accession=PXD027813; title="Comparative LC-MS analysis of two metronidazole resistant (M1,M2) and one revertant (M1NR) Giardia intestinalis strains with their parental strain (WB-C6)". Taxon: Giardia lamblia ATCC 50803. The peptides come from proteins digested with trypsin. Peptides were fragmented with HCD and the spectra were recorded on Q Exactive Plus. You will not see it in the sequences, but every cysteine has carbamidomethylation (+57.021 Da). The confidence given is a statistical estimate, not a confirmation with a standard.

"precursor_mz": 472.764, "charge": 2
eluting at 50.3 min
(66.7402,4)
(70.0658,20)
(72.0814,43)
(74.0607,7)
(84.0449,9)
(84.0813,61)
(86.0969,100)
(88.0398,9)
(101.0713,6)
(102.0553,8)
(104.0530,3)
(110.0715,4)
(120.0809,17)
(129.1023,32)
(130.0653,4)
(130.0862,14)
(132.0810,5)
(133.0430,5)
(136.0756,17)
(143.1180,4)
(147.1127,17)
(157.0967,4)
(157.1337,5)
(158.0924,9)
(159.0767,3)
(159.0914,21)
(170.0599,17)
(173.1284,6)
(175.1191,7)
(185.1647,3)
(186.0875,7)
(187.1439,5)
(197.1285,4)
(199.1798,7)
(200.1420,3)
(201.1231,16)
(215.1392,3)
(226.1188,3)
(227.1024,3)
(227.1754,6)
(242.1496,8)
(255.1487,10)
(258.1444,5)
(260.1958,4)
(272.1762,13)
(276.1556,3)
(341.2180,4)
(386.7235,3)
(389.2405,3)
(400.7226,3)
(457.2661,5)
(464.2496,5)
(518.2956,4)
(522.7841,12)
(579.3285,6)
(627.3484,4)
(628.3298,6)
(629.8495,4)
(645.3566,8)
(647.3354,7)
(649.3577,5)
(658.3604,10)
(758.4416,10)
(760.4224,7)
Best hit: WLQQLEK (99%)
PTMs: none
Elemental formula: C44H69N11O12
Calculated monoisotopic mass: 943.5127 Da
Explained intensity: 48%
Bonds covered: 5 of 6
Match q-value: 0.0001
Source protein: Uncharacterized protein (GL50803_0016504, A8BA54)
Residues: 317-323
Taxon: Giardia intestinalis
Precursor neutral mass: 943.513 Da
Peak identities: 147.11: y1, 276.16: y2, 389.24: y3, 645.36: y5, 758.44: y6, 129.10: y1-18, 130.09: y1-17, 258.14: y2-18, 627.35: y5-18, 628.33: y5-17, 272.18: a2, 464.25: parent-17^2+, 84.04: E-18 immonium, 84.08: K-17 immonium, 86.10: L/I immonium, 101.07: Q immonium, 102.06: E immonium, 159.09: W immonium